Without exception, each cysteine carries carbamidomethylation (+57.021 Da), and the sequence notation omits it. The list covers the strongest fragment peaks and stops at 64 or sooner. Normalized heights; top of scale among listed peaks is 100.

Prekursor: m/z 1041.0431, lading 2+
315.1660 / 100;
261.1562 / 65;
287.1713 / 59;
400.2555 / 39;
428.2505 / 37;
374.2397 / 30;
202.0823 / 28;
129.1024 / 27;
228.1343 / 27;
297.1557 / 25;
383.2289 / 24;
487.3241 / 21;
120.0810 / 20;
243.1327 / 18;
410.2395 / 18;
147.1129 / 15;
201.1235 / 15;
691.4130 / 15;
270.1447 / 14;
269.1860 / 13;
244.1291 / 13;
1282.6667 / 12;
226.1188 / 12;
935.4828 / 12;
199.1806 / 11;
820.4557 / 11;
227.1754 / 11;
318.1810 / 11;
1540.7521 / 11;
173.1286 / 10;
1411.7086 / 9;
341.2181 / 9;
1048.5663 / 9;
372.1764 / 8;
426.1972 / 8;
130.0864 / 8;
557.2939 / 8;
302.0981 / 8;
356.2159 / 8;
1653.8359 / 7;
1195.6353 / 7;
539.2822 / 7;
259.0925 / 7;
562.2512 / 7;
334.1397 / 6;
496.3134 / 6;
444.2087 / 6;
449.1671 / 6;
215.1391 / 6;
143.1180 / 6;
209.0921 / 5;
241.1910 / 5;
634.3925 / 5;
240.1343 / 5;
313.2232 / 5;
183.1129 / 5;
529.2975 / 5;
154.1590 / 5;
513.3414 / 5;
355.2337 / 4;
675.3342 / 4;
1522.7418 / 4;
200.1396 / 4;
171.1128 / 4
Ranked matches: {"ISGGLLEESFLDEGFLLNK": "confident"}
Mods: none | Calculated mass: 2080.0728 Da | Matched intensity: 85% | Backbone bonds with an ion: 16 of 18 | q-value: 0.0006 | Observed mass: 2080.072 Da
Annotated peaks: [(120.0810, "F immonium"), (129.1024, "y1-H2O"), (130.0864, "y1-NH3"), (143.1180, "int(GL-CO)"), (147.1129, "y1"), (171.1128, "int(GL)"), (173.1286, "a2"), (183.1129, "b2-H2O"), (199.1806, "int(LL-CO)"), (200.1396, "int(LN-CO)"), (201.1235, "b2"), (202.0823, "int(SGG)"), (215.1391, "int(LE-CO)"), (227.1754, "int(LL)"), (228.1343, "int(LN)"), (240.1343, "b3-H2O"), (243.1327, "int(LE)"), (244.1291, "y2-NH3"), (259.0925, "int(EE)"), (261.1562, "y2"), (287.1713, "a4"), (297.1557, "b4-H2O"), (302.0981, "int(DEG)"), (315.1660, "b4"), (318.1810, "int(GFL)"), (334.1397, "int(EGF)"), (341.2181, "int(LLN)"), (356.2159, "int(LLE)"), (372.1764, "int(LEE)"), (374.2397, "y3"), (400.2555, "a5"), (410.2395, "b5-H2O"), (428.2505, "b5"), (449.1671, "int(DEGF)"), (487.3241, "y4"), (634.3925, "y5"), (691.4130, "y6"), (820.4557, "y7"), (935.4828, "y8"), (1048.5663, "y9"), (1195.6353, "y10"), (1282.6667, "y11"), (1411.7086, "y12"), (1522.7418, "y13-H2O"), (1540.7521, "y13"), (1653.8359, "y14")]

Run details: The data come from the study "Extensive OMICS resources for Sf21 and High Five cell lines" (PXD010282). Organisms in this study: Spodoptera frugiperda and Trichoplusia ni. Recorded for this sample: strain: Sf21; material: cells; extract: tryptic peptides, high pH reversed-phase prefractionated; method: MaxQuant Andromeda peak list, HCD FTMS. For digestion, trypsin was used. Peaks come from MaxQuant's processed lists, in which most multiply charged fragments are given as 1+.